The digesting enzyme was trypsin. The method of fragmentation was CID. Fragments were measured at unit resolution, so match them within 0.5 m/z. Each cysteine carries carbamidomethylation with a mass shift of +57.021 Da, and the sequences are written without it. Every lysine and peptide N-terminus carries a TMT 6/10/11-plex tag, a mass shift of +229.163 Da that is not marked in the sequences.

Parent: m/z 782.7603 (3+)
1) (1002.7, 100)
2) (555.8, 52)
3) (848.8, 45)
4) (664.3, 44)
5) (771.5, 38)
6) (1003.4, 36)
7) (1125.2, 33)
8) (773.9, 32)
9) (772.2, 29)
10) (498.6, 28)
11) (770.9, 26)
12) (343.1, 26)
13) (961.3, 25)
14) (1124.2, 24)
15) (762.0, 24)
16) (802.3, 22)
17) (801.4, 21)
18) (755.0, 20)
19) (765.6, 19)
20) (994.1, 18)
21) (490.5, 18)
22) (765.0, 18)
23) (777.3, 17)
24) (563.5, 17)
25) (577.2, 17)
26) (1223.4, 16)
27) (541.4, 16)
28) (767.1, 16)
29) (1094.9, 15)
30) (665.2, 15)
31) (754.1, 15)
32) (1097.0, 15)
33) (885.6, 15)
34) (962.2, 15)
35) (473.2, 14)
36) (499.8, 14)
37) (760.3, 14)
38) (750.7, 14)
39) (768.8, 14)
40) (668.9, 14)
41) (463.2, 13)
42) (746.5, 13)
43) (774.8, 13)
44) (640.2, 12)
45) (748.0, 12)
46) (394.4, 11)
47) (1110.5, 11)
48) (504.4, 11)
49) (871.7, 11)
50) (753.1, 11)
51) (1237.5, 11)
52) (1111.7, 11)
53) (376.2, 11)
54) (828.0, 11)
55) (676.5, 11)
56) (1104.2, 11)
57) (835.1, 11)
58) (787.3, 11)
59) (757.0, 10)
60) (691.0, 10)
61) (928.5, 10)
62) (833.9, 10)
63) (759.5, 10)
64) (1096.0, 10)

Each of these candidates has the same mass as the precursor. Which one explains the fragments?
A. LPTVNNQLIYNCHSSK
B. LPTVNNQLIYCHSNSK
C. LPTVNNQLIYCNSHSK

The answer is B.

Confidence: almost certain, 99%
Peaks accounted for:
ion	m/z
y_15(2+)	1002.7
b_8(2+)	555.8
y_4	664.3
b_11(2+)	773.9
b_1	343.1
y_6	961.3
y_5	801.4
y_3	577.2
b_3	541.4
y_4 M+1	665.2
b_13(2+)	885.6
y_6 M+1	962.2
y_2	463.2
b_4	640.2
y_8	1237.5
y_1	376.2